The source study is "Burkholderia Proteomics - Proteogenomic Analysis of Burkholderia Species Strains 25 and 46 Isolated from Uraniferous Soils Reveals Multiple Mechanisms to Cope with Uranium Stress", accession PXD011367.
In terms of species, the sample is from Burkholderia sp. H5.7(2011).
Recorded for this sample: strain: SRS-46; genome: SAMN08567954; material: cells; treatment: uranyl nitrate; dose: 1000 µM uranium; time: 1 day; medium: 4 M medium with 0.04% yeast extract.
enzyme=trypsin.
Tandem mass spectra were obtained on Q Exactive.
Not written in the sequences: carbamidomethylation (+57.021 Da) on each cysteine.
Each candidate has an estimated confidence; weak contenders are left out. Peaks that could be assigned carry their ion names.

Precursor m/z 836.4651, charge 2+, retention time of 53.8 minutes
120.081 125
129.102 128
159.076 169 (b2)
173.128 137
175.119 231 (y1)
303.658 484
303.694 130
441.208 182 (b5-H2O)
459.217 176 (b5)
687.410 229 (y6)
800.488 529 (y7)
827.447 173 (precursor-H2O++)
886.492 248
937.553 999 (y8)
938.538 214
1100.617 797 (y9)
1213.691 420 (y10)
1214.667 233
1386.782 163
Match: SAQTALYHLTQGLLR - 99%
Modifications: none
Matched intensity: 68%
From protein: Isoleucine--tRNA ligase (ileS, A0AAW3N1X9)
Protein positions: 767-781